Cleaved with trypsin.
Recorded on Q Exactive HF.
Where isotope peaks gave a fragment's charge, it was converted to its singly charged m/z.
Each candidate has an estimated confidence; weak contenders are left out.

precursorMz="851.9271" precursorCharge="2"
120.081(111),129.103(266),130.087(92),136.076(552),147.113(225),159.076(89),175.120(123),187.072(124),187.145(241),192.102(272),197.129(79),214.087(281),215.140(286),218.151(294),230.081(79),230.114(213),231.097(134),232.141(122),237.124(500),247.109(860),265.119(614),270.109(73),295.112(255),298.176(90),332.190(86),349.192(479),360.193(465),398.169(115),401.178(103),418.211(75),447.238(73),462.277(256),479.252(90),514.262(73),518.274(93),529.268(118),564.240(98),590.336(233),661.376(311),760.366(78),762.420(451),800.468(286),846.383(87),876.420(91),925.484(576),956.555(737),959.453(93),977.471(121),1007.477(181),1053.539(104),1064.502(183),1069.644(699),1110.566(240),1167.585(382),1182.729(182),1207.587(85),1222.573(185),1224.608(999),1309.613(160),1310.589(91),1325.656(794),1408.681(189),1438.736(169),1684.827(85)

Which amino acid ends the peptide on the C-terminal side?
Lysine [K].

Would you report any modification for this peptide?
No.

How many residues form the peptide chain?
16 residues in total.

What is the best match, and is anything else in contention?
- YTLTGGGQYTAQIMAK (99%)

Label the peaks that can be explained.
1224.608 (y12), 247.109 (b2-H2O), 1325.656 (y13), 265.119 (b2), 925.484 (y8), 136.076 (Y immonium), 237.124 (a2), 349.192 (y3), 360.193 (b3-H2O), 762.420 (y7), 1167.585 (y11), 661.376 (y6), 218.151 (y2), 215.140 (int. TL), 129.103 (y1-H2O), 462.277 (y4), 187.145 (int. TL-CO), 1110.566 (y10), 590.336 (y5), 147.113 (y1), 1438.736 (y14), 1053.539 (y9), 518.274 (y9-H2O²⁺), 130.087 (y1-NH3), 479.252 (b4), 159.076 (int. TG), 1207.587 (y12-NH3), 197.129 (int. TL-H2O), 760.366 (b8-H2O)

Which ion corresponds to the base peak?
The identity of the m/z 1224.608 peak is y12: the last 12 residues (GGGQYTAQIMAK), charge 1+.

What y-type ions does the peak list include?
y1, y2, y3, y4, y5, y6, y7, y8, y9, y10, y11, y12, y13 and y14.

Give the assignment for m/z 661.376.
What appears at m/z 661.376 is y6, namely the last 6 residues (AQIMAK), charge 1+.

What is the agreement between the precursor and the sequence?
Error 0.0 ppm vs. calculated m/z 851.9271.